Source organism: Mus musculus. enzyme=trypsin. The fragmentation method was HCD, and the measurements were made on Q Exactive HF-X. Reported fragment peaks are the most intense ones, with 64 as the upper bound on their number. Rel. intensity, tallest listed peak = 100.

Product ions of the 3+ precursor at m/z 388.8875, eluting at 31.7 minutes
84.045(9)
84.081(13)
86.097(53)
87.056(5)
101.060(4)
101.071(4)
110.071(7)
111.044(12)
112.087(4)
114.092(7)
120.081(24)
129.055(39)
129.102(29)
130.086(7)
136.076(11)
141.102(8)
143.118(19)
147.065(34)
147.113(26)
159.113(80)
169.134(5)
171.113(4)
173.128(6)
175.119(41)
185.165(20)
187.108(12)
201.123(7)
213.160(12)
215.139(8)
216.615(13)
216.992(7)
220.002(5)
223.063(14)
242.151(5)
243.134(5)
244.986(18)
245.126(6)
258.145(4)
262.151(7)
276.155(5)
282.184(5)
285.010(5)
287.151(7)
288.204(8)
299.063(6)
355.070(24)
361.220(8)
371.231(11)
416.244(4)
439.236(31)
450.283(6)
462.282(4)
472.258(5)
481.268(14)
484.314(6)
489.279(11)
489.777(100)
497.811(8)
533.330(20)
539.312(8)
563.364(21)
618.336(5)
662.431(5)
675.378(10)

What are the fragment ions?
imm Q-17 84.045, imm Q 101.071, imm R-17 112.087, imm F 120.081, a2 159.113, y1 175.119, b2 187.108, y2-17 245.126, y2 262.151, y3 361.220, y7(2+) 416.244, y8-17(2+) 481.268, y4 489.279, y8(2+) 489.777, y9(2+) 539.312, y6 675.378

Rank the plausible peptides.
SVFRSVQVSR (confidence 0.99)

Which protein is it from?
Phosphofurin acidic cluster sorting protein 1 (Pacs1, Q8K212), residues 849 to 858.

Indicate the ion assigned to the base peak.
Assignment for m/z 489.777: y8(2+), i.e. the last 8 residues (FRSVQVSR), charge 2+.

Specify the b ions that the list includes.
b2.

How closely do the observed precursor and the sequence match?
The error is -0.4 ppm relative to the theoretical m/z of 388.8876.